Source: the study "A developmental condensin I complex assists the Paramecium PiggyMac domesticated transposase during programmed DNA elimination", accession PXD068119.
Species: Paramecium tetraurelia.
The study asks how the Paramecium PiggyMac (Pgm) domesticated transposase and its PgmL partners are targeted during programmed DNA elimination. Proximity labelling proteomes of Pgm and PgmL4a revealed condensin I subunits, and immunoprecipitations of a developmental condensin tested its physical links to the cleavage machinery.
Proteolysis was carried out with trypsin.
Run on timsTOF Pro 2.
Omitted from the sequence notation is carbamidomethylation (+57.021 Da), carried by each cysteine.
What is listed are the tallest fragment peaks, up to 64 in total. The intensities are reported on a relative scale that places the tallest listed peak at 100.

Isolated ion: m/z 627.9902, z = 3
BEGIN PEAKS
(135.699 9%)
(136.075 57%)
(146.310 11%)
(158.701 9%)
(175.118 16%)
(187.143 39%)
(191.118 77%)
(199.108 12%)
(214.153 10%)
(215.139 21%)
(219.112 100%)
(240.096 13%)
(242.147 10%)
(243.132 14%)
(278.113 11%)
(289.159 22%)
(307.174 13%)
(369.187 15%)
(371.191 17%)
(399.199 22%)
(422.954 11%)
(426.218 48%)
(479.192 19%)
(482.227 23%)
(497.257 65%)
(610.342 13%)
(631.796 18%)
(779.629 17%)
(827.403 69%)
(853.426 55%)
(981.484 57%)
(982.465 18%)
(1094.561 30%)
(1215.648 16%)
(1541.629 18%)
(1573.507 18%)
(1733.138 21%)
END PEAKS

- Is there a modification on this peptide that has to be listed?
  No, nothing to report.

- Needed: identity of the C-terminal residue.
  That is arginine (R).

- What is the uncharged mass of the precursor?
  1880.949 Da, the result of (m/z minus 1.00728) times 3.

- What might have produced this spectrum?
  FAAQLEQLQENIAHNR
Confidence: 99%

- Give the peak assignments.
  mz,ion
175.118,y1
191.118,a2
214.153,internal QL-CO
215.139,internal LE-CO
219.112,b2
242.147,internal QL
243.132,internal LE
289.159,y2
371.191,internal QLE
426.218,y3
497.257,y4
610.342,y5
853.426,y7
981.484,y8
1094.561,y9

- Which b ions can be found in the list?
  b2.

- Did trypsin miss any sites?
  No, none.